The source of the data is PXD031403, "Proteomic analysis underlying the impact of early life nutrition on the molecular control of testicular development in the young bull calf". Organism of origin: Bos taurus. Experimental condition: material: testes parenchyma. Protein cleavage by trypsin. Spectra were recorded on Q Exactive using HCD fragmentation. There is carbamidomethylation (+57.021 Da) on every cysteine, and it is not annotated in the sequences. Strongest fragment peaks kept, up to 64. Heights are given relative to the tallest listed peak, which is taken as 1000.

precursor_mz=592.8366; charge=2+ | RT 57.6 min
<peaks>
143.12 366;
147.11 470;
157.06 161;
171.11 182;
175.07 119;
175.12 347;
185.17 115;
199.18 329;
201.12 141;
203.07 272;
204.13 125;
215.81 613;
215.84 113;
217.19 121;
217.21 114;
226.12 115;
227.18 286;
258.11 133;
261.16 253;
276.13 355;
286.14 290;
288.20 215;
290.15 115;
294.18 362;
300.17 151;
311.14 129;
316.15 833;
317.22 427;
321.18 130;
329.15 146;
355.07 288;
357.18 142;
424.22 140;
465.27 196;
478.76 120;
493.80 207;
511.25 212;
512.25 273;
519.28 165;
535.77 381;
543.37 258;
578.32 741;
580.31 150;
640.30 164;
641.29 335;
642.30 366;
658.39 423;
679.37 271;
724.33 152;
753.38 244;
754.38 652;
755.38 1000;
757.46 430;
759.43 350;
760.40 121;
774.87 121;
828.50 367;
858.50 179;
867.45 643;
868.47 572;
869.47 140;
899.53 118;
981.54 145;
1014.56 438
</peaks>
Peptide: AVDAAVDGVVIR
Estimated probability: 99%
Also possible: nothing close
Theoretical neutral mass: 1183.6561 Da; Error: +2.2 ppm; Backbone bonds with an ion: 8 of 11; From protein: Inter-alpha-trypsin inhibitor heavy chain H1 (ITIH1, Q0VCM5); Position in protein: 38-49; Neutral mass: 1183.659 Da; Peptide ends: one end was not made by the enzyme; Stretches of unproven order: A1-V2, G8-V10
Identified fragments:
<peaks>
143.12 366 a(2);
147.11 470 ?;
157.06 161 ?;
171.11 182 b(2);
175.07 119 ?;
175.12 347 y(1);
185.17 115 ?;
199.18 329 ?;
201.12 141 ?;
203.07 272 ?;
204.13 125 ?;
215.81 613 ?;
215.84 113 ?;
217.19 121 ?;
217.21 114 ?;
226.12 115 ?;
227.18 286 ?;
258.11 133 internal-DAA;
261.16 253 ?;
276.13 355 ?;
286.14 290 b(3);
288.20 215 y(2);
290.15 115 ?;
294.18 362 ?;
300.17 151 ?;
311.14 129 ?;
316.15 833 ?;
317.22 427 ?;
321.18 130 ?;
329.15 146 ?;
355.07 288 ?;
357.18 142 b(4);
424.22 140 ?;
465.27 196 ?;
478.76 120 ?;
493.80 207 ?;
511.25 212 ?;
512.25 273 ?;
519.28 165 ?;
535.77 381 ?;
543.37 258 y(5);
578.32 741 ?;
580.31 150 ?;
640.30 164 ?;
641.29 335 ?;
642.30 366 ?;
658.39 423 y(6);
679.37 271 ?;
724.33 152 ?;
753.38 244 ?;
754.38 652 ?;
755.38 1000 ?;
757.46 430 y(7);
759.43 350 ?;
760.40 121 ?;
774.87 121 ?;
828.50 367 y(8);
858.50 179 ?;
867.45 643 ?;
868.47 572 ?;
869.47 140 ?;
899.53 118 y(9);
981.54 145 ?;
1014.56 438 y(10)
</peaks>